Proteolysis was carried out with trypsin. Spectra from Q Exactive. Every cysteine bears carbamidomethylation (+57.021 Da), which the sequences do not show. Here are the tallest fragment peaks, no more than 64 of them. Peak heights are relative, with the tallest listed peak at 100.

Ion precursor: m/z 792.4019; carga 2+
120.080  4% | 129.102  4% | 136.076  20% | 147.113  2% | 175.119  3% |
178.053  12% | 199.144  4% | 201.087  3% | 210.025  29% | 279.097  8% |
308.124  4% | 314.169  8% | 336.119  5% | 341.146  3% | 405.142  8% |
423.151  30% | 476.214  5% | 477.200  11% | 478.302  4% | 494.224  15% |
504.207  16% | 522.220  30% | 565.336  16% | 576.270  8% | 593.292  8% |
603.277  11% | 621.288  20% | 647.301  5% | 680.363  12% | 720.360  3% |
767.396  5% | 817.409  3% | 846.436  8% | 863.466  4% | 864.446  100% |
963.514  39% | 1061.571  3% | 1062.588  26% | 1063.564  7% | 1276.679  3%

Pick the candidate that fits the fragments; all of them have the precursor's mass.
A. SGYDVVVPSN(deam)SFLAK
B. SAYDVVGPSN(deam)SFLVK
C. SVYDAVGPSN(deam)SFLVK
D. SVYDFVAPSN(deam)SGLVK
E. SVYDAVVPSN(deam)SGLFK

A, which is SGYDVVVPSN(deam)SFLAK. Matched b and y ions stand at 15 for A, 1 for B, 1 for C, 1 for D and 1 for E.

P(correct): 99%
Fragment matches: 147.113 y1+; 478.302 y4+; 565.336 y5+; 680.363 y6+; 767.396 y7+; 864.446 y8+; 963.514 y9+; 1062.588 y10+; 1276.679 y12+; 308.124 b3+; 423.151 b4+; 522.220 b5+; 621.288 b6+; 720.360 b7+; 817.409 b8+; 129.102 y1-H2O+; 846.436 y8-H2O+; 405.142 b4-H2O+; 504.207 b5-H2O+; 603.277 b6-H2O+; 494.224 a5+; 593.292 a6+; 199.144 internal-VV; 279.097 internal-YD; 314.169 internal-DVV; 336.119 internal-GYD; 647.301 internal-PSN(deam)SFL; 120.080 imm F; 136.076 imm Y